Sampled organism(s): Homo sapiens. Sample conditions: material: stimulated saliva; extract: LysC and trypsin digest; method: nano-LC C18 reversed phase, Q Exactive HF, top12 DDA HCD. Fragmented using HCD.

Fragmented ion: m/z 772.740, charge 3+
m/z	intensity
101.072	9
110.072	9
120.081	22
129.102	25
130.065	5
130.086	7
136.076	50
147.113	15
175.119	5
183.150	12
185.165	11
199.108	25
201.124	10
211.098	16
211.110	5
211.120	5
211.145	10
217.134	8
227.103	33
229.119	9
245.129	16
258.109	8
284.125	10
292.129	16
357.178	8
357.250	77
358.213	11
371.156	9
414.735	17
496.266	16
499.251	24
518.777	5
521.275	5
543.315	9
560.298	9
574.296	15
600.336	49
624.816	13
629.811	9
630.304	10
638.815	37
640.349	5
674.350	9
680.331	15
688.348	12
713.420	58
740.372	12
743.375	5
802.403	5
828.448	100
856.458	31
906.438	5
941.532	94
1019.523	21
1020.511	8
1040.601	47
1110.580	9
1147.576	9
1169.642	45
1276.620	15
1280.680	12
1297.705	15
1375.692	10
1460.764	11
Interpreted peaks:
147.11 → y1
357.25 → y3
543.32 → y5
600.34 → y6
713.42 → y7
828.45 → y8
941.53 → y9
1040.60 → y10
1169.64 → y11
1297.71 → y12
1460.76 → y13
227.10 → b2
284.13 → b3
371.16 → b4
499.25 → b5
743.38 → b7
856.46 → b8
1019.52 → b9
1147.58 → b10
574.30 → b10++
1276.62 → b11
638.82 → b11++
1375.69 → b12
688.35 → b12++
802.40 → b14++
129.10 → y1-H2O
130.09 → y1-NH3
1280.68 → y12-NH3
640.35 → y12-H2O++
629.81 → b11-H2O++
630.30 → b11-NH3++
1020.51 → b19-NH3++
199.11 → a2
183.15 → int. PI-CO
201.12 → int. EV-CO
211.11 → int. EV-H2O
211.15 → int. PI
217.13 → int. PF-CO
229.12 → int. EV
245.13 → int. PF
258.11 → int. QE
292.13 → int. YQ
357.18 → int. QEV
358.21 → int. PFI
521.28 → int. PFIY
101.07 → Imm-Q
120.08 → Imm-F
136.08 → Imm-Y
Putative peptide: PEGSKPFIYQEVIDLGGEPIK (90%)
Chemical formula: C107H166N24O33
Calculated monoisotopic mass: 2315.2049 Da
Backbone bonds with an ion: 16 of 20
Measured neutral mass: 2315.198 Da